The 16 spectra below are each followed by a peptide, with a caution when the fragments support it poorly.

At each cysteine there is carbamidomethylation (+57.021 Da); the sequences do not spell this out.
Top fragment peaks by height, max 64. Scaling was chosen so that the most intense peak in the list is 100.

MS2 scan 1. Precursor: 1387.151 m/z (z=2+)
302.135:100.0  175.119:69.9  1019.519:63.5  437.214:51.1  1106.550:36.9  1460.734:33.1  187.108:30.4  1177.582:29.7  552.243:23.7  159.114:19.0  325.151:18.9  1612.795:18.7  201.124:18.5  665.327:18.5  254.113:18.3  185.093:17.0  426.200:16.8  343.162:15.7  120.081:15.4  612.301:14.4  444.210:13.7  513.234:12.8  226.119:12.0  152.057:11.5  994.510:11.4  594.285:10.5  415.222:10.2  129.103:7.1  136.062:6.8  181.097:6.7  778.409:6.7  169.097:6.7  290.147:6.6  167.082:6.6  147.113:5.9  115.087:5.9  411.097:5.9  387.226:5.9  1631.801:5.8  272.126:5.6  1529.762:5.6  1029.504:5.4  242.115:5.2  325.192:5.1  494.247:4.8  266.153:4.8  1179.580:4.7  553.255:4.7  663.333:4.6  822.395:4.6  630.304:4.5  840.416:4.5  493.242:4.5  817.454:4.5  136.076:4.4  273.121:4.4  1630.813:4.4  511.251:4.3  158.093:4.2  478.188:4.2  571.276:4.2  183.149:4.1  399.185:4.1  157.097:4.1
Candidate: unknown

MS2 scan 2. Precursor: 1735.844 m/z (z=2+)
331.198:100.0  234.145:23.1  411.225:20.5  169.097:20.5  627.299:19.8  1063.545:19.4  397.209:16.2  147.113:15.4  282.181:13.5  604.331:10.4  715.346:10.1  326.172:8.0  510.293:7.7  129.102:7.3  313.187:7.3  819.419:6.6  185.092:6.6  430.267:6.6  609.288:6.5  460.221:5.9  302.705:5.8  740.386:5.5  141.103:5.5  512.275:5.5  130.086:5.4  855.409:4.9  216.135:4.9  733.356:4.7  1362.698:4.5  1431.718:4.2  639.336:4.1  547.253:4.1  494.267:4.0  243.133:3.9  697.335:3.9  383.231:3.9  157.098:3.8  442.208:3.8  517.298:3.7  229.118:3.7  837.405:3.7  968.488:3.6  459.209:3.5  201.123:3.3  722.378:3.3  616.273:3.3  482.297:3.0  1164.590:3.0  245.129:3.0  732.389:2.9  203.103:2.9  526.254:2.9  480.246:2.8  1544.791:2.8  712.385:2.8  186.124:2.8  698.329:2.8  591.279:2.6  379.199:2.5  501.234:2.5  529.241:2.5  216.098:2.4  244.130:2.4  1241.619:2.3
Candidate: unassigned

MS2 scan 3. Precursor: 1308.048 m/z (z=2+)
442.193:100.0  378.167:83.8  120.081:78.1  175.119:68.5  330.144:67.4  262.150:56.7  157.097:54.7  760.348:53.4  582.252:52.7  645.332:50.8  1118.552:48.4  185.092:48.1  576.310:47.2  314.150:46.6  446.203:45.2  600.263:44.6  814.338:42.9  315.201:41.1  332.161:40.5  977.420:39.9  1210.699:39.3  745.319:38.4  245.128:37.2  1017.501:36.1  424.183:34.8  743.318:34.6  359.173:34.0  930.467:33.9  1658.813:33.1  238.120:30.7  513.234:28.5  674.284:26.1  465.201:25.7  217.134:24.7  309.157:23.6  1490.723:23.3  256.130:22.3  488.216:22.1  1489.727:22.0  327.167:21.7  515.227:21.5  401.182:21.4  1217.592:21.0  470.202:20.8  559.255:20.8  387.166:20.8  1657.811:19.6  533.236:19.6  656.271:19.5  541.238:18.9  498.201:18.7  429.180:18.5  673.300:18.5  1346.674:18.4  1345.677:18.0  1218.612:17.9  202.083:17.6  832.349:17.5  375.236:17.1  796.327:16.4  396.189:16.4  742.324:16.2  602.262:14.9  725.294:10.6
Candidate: no peptide assigned

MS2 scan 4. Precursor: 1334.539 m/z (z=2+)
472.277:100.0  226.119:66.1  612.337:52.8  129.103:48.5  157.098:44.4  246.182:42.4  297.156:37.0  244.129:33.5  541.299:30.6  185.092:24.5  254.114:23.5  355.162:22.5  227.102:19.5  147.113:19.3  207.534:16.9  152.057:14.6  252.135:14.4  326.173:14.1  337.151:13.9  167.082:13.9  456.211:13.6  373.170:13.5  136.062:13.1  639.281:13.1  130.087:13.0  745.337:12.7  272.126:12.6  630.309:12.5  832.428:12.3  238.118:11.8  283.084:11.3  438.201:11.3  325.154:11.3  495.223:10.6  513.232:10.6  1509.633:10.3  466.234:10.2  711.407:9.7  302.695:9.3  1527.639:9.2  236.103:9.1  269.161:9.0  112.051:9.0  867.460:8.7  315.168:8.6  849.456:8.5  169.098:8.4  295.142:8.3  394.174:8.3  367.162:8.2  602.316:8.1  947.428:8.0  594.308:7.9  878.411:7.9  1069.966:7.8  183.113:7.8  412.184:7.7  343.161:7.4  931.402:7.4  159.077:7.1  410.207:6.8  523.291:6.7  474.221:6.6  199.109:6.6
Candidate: no peptide assigned

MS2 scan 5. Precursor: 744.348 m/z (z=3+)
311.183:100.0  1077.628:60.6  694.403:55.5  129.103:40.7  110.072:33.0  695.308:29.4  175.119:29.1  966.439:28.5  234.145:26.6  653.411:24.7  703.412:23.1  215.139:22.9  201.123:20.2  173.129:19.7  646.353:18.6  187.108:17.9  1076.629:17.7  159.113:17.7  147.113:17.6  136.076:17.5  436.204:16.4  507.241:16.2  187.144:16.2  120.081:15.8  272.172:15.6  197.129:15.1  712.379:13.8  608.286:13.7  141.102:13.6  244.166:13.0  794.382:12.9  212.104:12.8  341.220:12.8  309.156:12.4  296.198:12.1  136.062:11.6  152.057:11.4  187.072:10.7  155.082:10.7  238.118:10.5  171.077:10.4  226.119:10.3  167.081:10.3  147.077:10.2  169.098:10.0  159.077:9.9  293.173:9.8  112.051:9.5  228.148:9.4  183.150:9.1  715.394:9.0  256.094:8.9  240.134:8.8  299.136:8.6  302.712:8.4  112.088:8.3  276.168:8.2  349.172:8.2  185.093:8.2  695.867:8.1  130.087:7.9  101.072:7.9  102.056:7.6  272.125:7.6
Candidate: LTVTLDS[Phospho]PATSVGDVSTASDSK
Probability correct: 0.60
Next best: LTVTLDSPATS[Phospho]VGDVSTASDSK (confidence 0.20); LTVTLDSPAT[Phospho]SVGDVSTASDSK (confidence 0.10); LTVT[Phospho]LDSPATSVGDVSTASDSK (confidence 0.05)
These differ only in where the modification sits.
Ions assigned (top candidate): 129.103 is y1-H2O; 130.087 is y1-NH3; 147.113 is y1; 187.144 is a2; 197.129 is b2-H2O; 215.139 is b2; 234.145 is y2; 272.125 is internal VGD; 296.198 is b3-H2O; 349.172 is y3; 436.204 is y4; 507.241 is y5; 608.286 is y6; 794.382 is y8; 966.439 is y10

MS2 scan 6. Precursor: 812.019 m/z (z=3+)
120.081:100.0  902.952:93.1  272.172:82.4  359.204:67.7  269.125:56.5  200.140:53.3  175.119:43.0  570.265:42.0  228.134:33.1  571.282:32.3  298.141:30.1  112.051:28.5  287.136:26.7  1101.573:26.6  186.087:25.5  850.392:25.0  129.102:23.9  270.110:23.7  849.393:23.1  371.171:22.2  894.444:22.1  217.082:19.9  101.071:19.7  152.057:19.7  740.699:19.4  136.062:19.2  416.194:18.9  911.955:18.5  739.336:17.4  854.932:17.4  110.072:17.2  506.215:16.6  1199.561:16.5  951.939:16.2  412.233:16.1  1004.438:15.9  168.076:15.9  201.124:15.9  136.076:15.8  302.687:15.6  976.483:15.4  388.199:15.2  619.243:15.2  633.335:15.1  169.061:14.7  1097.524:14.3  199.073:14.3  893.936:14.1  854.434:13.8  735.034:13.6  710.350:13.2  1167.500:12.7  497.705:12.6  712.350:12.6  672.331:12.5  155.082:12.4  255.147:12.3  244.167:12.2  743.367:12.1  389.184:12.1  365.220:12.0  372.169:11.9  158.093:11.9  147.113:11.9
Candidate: QGTFPGNLSRT[Phospho]PSS[Phospho]TATPDSPR
Probability correct: 0.25
Next best: QGTFPGNLSRT[Phospho]PSST[Phospho]ATPDSPR (confidence 0.25); QGTFPGNLSRT[Phospho]PS[Phospho]STATPDSPR (confidence 0.15); QGTFPGNLS[Phospho]RTPSS[Phospho]TATPDSPR (confidence 0.10)
These differ only in where the modification sits.
Ions assigned (top candidate): 101.071 is a1; 120.081 is Imm-F; 155.082 is internal PG; 158.093 is a2; 168.076 is b2-H2O; 169.061 is b2-NH3; 175.119 is y1; 186.087 is b2; 200.140 is internal NL-CO; 201.124 is internal LS; 228.134 is internal NL; 255.147 is y2-NH3; 269.125 is b3-H2O; 270.110 is b3-NH3; 272.172 is y2; 287.136 is b3; 359.204 is y3; 416.194 is b4-H2O; 506.215 is y9++; 570.265 is b6-H2O; 571.282 is y5; 672.331 is y6; 743.367 is y7; 951.939 is y18-H3PO4++; 1097.524 is y11-H3PO4

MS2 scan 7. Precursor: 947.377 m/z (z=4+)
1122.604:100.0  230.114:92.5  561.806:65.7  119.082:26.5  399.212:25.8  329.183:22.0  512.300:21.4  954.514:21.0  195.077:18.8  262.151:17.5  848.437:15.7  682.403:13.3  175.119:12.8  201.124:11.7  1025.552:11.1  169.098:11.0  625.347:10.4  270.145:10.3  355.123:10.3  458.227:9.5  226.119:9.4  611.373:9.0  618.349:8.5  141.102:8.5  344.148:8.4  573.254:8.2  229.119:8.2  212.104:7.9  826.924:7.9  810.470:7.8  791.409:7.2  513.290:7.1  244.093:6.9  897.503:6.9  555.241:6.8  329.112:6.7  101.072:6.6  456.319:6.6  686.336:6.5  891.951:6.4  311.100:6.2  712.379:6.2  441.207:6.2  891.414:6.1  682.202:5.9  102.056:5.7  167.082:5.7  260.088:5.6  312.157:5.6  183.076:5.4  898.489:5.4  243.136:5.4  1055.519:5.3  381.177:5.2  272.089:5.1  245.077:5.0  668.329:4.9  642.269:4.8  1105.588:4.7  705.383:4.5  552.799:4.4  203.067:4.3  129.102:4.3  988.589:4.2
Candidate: TQVEDLDNS[Phospho]S[Phospho]DDES[Phospho]DIEAGDSSLPAGSQAVIHSR at M+2
Probability correct: 0.98
Ions assigned: 101.072 is Imm-Q; 102.056 is Imm-E; 141.102 is internal PA-CO; 169.098 is internal PA; 175.119 is y1; 201.124 is internal SL; 203.067 is internal DS; 212.104 is b2-H2O; 226.119 is internal PAG; 229.119 is internal VE; 230.114 is b2; 243.136 is internal IE; 244.093 is internal AGD; 245.077 is internal ED; 260.088 is internal GDS; 262.151 is y2; 312.157 is b3-NH3; 329.183 is b3; 344.148 is internal VED; 399.212 is y3; 441.207 is internal PAGSQ; 458.227 is b4; 512.300 is y4; 552.799 is y11-H2O++; 555.241 is b5-H2O; 561.806 is y11++; 573.254 is b5; 611.373 is y5; 618.349 is y12++; 668.329 is b6-H2O; 682.403 is y6; 686.336 is b6; 705.383 is y14++; 791.409 is y16++; 810.470 is y7; 826.924 is y17++; 897.503 is y8; 954.514 is y9; 1025.552 is y10; 1105.588 is y11-NH3; 1122.604 is y11

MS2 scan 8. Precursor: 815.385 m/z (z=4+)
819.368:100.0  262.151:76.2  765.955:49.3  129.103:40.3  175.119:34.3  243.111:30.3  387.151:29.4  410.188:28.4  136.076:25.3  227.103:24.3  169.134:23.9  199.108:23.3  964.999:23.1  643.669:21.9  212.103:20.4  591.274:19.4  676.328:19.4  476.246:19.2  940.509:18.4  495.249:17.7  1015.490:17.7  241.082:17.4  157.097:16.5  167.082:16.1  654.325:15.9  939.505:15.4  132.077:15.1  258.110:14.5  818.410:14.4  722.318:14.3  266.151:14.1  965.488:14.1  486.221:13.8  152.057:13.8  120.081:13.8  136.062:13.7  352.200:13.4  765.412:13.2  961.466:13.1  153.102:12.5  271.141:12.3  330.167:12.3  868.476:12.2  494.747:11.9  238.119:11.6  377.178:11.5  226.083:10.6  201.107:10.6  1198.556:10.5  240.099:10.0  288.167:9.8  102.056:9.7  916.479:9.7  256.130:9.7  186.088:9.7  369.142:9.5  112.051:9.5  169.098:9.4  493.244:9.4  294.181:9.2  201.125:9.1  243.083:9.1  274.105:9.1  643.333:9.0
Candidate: unidentified

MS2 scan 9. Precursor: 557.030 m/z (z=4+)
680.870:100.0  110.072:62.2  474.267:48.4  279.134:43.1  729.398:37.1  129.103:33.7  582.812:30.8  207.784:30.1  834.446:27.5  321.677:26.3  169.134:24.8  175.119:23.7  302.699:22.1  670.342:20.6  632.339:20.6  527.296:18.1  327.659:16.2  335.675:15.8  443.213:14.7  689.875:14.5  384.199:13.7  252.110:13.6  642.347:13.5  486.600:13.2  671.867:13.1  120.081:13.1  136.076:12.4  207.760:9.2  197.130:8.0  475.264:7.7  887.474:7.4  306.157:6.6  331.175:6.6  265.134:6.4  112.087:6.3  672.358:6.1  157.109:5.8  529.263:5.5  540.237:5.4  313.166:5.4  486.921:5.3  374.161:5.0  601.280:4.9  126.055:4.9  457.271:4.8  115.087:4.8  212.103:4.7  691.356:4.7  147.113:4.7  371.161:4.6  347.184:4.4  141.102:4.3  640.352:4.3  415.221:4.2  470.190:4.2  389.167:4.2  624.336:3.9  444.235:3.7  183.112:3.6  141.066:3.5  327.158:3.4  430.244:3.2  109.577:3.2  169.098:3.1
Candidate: PAHHNLPPVSSRPPPS[Phospho]PTTR
Probability correct: 0.95
Ions assigned: 110.072 is Imm-H; 112.087 is Imm-R-NH3; 141.102 is a2; 157.109 is y1-H2O; 169.098 is b2; 169.134 is internal PV-CO; 175.119 is y1; 197.130 is internal PV; 252.110 is internal HN; 279.134 is b5++; 306.157 is b3; 313.166 is internal SSR-H2O; 327.158 is b6-NH3++; 331.175 is internal SSR; 335.675 is b6++; 384.199 is b7++; 389.167 is internal HHN; 415.221 is a4; 430.244 is internal VSSR; 443.213 is b4; 474.267 is y4; 475.264 is y4 isotope; 527.296 is internal PVSSR; 540.237 is b5-NH3; 582.812 is y11-H3PO4++; 632.339 is y12-H3PO4++; 640.352 is y6-H3PO4; 642.347 is a6; 670.342 is b6; 680.870 is y13-H3PO4++; 729.398 is y14-H3PO4++; 834.446 is y8-H3PO4

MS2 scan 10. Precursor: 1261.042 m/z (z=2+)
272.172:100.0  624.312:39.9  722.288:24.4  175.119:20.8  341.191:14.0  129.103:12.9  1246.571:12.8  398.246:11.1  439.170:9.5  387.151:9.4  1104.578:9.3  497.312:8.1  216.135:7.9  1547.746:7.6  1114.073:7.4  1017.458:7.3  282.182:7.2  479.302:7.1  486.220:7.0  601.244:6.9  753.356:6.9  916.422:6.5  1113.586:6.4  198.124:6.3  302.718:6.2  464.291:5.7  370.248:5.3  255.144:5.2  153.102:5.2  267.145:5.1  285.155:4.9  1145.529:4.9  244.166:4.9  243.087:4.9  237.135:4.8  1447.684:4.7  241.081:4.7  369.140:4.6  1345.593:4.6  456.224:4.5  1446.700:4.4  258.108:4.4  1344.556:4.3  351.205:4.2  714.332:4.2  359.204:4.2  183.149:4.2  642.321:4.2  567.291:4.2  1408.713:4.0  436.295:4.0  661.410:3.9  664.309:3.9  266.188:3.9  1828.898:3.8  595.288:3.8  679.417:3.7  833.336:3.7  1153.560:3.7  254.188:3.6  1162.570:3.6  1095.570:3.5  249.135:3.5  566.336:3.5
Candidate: unidentified

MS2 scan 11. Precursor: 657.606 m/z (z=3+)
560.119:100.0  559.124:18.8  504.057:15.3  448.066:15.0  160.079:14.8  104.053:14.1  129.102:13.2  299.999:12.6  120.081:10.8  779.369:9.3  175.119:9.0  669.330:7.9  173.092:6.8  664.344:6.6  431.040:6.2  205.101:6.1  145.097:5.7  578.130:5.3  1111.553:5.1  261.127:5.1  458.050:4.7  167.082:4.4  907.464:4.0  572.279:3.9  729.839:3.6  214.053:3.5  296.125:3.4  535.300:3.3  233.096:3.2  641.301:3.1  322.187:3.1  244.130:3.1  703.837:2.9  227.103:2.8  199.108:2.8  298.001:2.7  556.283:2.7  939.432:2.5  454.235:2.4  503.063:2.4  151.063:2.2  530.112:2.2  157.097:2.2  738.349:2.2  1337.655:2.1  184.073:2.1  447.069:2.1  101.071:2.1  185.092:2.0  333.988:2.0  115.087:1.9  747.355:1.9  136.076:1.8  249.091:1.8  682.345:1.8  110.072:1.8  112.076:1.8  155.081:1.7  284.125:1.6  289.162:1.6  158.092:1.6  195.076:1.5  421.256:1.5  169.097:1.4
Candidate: MTM[Oxidation]SS[Phospho]PEGFKDENVFR
Probability correct: 0.55
Next best: M[Oxidation]TMSS[Phospho]PEGFKDENVFR (confidence 0.45)
These differ only in where the modification sits.
Ions assigned (top candidate): 104.053 is Imm-M; 120.081 is Imm-F; 158.092 is y1-NH3; 175.119 is y1; 205.101 is a2; 233.096 is b2; 284.125 is internal PEG; 322.187 is y2; 421.256 is y3; 454.235 is y7++; 535.300 is y4; 556.283 is y9++; 664.344 is y5; 669.330 is y11++; 703.837 is y12-H3PO4++; 747.355 is y13-H3PO4++; 779.369 is y6; 907.464 is y7; 1111.553 is y9; 1337.655 is y11

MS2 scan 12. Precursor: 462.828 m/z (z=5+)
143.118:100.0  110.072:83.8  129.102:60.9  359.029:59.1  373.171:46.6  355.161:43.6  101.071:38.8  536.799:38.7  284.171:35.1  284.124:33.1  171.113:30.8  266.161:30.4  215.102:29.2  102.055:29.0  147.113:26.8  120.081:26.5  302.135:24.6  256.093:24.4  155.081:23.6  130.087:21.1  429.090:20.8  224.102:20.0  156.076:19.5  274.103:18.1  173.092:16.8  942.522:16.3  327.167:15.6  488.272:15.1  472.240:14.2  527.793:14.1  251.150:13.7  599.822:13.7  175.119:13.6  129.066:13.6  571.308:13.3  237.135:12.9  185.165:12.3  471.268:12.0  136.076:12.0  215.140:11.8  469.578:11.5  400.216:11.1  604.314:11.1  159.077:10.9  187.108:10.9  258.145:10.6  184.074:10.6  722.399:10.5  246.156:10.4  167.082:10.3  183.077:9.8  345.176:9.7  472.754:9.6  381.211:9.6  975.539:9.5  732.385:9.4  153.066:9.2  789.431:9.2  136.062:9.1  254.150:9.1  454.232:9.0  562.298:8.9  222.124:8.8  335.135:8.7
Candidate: unknown

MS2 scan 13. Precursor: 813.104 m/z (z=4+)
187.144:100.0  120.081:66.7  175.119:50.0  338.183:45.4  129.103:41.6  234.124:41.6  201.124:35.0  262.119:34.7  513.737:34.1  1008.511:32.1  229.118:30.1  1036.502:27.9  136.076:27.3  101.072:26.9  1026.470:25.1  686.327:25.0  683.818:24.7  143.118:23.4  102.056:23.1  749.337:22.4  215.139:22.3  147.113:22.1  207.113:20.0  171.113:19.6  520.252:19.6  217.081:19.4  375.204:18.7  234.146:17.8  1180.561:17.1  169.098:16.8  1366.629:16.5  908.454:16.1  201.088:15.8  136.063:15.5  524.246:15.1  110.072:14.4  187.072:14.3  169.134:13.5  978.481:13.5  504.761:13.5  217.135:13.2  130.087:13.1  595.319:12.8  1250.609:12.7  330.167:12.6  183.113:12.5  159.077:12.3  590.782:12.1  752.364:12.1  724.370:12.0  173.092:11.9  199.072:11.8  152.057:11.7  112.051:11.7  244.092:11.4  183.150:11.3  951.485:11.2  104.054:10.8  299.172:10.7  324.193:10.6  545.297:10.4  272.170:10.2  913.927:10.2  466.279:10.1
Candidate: not identified

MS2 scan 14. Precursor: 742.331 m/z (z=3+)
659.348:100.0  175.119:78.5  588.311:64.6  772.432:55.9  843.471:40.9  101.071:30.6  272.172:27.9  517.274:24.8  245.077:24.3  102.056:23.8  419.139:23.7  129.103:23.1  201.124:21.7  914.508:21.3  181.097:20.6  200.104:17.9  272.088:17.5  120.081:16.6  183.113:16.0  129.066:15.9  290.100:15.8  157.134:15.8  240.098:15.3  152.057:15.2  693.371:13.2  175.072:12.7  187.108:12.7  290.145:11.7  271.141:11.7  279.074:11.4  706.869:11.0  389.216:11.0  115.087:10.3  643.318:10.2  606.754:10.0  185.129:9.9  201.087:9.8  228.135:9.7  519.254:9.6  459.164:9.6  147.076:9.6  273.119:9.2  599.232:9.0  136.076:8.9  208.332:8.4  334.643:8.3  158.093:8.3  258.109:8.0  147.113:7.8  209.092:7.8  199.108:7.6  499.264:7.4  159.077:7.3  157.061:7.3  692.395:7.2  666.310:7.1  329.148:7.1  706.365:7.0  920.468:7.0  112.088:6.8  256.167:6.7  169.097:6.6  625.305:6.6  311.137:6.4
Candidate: not identified

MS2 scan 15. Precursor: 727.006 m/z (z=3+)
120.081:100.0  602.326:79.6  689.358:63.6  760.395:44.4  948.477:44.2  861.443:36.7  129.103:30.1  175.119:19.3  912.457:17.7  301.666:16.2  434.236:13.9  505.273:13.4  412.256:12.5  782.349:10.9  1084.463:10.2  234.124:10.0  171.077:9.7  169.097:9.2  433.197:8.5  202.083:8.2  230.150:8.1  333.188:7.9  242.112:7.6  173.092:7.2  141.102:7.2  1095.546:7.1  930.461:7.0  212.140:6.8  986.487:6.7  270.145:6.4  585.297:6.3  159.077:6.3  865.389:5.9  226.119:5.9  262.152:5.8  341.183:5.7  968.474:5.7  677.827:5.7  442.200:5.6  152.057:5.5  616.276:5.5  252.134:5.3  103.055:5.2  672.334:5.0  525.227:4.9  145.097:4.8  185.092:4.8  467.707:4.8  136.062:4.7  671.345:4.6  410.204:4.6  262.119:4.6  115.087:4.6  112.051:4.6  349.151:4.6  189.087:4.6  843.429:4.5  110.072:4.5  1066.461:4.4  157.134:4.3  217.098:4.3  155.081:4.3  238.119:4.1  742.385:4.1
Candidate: KTS[Phospho]ISANTSNFSTASPATASR
Probability correct: 0.45
Next best: KTSIS[Phospho]ANTSNFSTASPATASR (confidence 0.40); KT[Phospho]SISANTSNFSTASPATASR (confidence 0.10)
These differ only in where the modification sits.
Ions assigned (top candidate): 120.081 is Imm-F; 141.102 is internal PA-CO; 145.097 is internal TA-CO; 155.081 is internal TA-H2O; 159.077 is internal SA; 169.097 is internal PA; 171.077 is internal TS-H2O; 173.092 is internal TA; 175.119 is y1; 185.092 is internal SP; 189.087 is internal TS; 202.083 is internal SN; 212.140 is b2-H2O; 230.150 is b2; 234.124 is internal NF-CO; 252.134 is internal PAT-H2O; 262.119 is internal NF; 262.152 is y2; 270.145 is internal PAT; 301.666 is y6++; 333.188 is y3; 341.183 is internal PATA; 349.151 is internal SNF; 412.256 is b4-H3PO4; 433.197 is b8-H2O++; 434.236 is y4; 442.200 is b8++; 505.273 is y5; 585.297 is y6-NH3; 602.326 is y6; 616.276 is b11++; 671.345 is y7-H2O; 672.334 is y7-NH3; 689.358 is y7; 742.385 is y8-H2O; 760.395 is y8; 782.349 is b7; 843.429 is y9-H2O; 861.443 is y9; 865.389 is b8-H2O; 930.461 is y10-H2O; 948.477 is y10; 986.487 is b10-H3PO4; 1066.461 is b10-H2O; 1084.463 is b10; 1095.546 is y11

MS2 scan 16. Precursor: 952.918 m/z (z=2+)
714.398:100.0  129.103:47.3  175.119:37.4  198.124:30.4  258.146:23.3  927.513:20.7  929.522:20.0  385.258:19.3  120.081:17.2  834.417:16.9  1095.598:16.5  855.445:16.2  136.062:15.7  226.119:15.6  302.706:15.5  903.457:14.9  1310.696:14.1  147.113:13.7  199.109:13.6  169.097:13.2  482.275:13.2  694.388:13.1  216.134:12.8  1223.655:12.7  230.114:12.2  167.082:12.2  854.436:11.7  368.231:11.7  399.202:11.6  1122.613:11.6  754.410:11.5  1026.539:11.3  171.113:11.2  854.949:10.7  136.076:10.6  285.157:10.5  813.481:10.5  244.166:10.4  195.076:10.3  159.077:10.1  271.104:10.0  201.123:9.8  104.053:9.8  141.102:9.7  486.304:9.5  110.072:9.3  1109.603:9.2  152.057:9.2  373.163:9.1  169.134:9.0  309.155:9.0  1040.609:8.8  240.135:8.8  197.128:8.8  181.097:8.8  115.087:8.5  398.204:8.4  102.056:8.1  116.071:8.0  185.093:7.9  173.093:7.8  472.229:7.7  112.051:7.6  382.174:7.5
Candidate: S[Phospho]NSKSNS[Phospho]INVPMTPIR
Probability correct: 0.65
Next best: SNS[Phospho]KSNS[Phospho]INVPMTPIR (confidence 0.25)
These differ only in where the modification sits.
Ions assigned (top candidate): 104.053 is Imm-M; 175.119 is y1; 271.104 is b3-H3PO4; 368.231 is y3-NH3; 385.258 is y3; 399.202 is b4-H3PO4; 486.304 is y4; 714.398 is y6; 813.481 is y7; 927.513 is y8; 1040.609 is y9; 1109.603 is y10-H3PO4; 1223.655 is y11-H3PO4; 1310.696 is y12-H3PO4

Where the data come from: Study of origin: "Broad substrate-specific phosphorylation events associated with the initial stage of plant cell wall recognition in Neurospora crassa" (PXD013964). Source species: Neurospora crassa. The mass spectrometer used for acquisition was Q Exactive.